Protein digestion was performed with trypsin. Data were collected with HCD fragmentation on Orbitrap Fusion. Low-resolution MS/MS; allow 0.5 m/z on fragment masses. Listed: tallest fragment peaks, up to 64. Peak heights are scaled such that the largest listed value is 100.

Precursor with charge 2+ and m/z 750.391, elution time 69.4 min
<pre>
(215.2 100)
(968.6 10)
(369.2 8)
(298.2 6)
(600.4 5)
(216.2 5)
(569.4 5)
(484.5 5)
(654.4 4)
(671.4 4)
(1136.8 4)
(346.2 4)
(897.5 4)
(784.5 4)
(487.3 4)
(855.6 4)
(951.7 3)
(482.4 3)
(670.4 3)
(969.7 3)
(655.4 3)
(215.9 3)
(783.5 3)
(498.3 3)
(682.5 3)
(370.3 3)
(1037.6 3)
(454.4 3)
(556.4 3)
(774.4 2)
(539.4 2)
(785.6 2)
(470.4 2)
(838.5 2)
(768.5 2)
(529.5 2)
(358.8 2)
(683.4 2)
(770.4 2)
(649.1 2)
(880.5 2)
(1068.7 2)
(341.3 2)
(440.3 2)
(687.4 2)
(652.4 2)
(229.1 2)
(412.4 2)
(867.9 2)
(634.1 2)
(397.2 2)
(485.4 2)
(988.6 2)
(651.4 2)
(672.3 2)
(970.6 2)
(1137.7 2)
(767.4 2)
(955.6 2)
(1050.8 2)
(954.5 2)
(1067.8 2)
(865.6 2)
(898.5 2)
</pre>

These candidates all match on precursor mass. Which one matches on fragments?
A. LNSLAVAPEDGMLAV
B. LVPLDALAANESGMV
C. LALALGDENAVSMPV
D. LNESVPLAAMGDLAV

C - LALALGDENAVSMPV. Count of matched b and y ions: 1 for A, 0 for B, 11 for C and 0 for D.

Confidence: very high, 99%
Peak annotations: y2+ 215.2, b3+ 298.2, a4+ 341.3, y3+ 346.2, b4+ 369.2, a5+ 454.4, b5+ 482.4, b6+ 539.4, b7+ 654.4, b8+ 783.5, b9-NH3+ 880.5, b9+ 897.5, b9+ M+1 898.5, b10+ 968.6, b10+ M+1 969.7